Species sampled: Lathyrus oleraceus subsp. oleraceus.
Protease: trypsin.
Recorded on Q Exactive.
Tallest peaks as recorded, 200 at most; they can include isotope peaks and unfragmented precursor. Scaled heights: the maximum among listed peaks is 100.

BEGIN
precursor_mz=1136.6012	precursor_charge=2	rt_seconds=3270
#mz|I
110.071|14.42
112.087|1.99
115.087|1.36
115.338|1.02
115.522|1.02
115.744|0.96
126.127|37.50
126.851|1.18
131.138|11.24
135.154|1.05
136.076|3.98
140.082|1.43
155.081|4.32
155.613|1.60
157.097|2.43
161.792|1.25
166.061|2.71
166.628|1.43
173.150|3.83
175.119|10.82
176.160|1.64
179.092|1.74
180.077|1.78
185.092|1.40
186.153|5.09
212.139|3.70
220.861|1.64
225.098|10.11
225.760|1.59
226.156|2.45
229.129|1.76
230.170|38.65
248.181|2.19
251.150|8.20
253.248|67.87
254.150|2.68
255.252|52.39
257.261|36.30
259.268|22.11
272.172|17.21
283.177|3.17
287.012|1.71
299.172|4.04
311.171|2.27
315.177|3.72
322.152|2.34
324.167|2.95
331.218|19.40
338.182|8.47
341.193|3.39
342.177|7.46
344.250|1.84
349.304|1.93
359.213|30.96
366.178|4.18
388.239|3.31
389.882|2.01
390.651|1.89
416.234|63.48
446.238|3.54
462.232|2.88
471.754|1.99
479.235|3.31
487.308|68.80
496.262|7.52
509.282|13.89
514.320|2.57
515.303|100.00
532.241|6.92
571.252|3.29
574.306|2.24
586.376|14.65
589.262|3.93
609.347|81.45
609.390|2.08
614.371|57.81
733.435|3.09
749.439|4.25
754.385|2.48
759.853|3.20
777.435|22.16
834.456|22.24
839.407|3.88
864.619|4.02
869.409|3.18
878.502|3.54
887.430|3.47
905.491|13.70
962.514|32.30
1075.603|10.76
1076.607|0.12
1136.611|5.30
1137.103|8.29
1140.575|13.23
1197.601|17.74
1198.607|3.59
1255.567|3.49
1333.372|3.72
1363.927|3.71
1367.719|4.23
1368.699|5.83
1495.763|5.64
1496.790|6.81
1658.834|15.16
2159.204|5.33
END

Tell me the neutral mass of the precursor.
It comes to 2271.188 Da, via (m/z − 1.00728) × 2.

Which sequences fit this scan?
[TMT6plex]-EGVVYGAGIGPGVYDIHSPR, probability 99%

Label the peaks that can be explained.
110.071: H immonium, 112.087: R-17 immonium, 126.127: tag reporter, 131.138: tag reporter, 136.076: Y immonium, 155.081: GP internal, 157.097: GV internal, 175.119: y1, 185.092: SP internal, 225.098: HS internal, 230.170: tag ion, 251.150: IH internal, 254.150: PGV internal, 272.172: y2, 299.172: GAGI internal, 311.171: GPGV internal, 322.152: HSP internal, 331.218: a1, 338.182: IHS internal, 341.193: y3-18, 342.177: y3-17, 359.213: b1, 366.178: DIH internal, 388.239: a2, 416.234: b2, 479.235: y4-17, 487.308: a3, 496.262: y4, 515.303: b3, 532.241: PGVYD internal, 586.376: a4, 609.347: y5, 614.371: b4, 749.439: a5, 777.435: b5, 834.456: b6, 887.430: y7, 905.491: b7, 962.514: b8, 1075.603: b9, 1076.607: b9 13C, 1140.575: y10, 1197.601: y11, 1198.607: y11 13C, 1367.719: y13, 1495.763: y15, 1658.834: y16

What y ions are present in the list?
y1, y2, y4, y5, y7, y10, y11, y13, y15 and y16.